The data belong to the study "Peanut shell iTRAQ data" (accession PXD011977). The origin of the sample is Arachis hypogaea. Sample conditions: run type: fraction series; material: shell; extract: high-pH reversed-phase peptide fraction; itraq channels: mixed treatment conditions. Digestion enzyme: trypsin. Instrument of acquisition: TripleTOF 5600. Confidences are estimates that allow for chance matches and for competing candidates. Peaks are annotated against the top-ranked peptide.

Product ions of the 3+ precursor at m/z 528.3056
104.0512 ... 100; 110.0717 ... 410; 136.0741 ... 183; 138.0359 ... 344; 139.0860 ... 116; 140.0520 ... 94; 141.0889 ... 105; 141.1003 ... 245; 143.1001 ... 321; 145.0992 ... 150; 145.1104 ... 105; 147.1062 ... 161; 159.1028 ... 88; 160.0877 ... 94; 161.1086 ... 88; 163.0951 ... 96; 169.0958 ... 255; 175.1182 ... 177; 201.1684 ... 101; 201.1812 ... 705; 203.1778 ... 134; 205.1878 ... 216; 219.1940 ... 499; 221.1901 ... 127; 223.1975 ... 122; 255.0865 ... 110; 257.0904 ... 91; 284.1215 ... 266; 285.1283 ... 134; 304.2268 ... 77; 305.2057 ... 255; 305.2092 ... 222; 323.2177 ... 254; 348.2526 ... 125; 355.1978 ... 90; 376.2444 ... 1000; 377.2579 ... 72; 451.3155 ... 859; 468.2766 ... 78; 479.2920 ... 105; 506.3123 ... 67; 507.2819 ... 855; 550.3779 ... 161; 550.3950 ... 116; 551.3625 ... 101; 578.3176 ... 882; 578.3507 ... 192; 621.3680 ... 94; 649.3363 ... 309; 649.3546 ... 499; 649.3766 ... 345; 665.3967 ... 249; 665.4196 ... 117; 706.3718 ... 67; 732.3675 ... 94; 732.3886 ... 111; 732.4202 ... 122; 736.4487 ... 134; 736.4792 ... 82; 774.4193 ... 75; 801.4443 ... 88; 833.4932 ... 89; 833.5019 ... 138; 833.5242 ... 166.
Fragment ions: 451.3155 y1, 550.3950 y2, 665.4196 y3, 736.4487 y4, 833.5019 y5, 376.2444 b1, 507.2819 b2, 578.3176 b3, 649.3546 b4, 732.3886 b5-H2O, 348.2526 a1, 479.2920 a2, 621.3680 a4, 284.1215 internal-PAD, 104.0512 imm. M, 305.2092 cleaved tag
Proposed peptide: (itraq8)-AMAATPADVK(itraq8), 99%
Modifications: an iTRAQ 8-plex tag on the N-terminus and an iTRAQ 8-plex tag on K10
Calculated mass: 1581.9010 Da
Error: -3.8 ppm
Backbone bonds with an ion: 9 of 9
Stretches of unproven order: none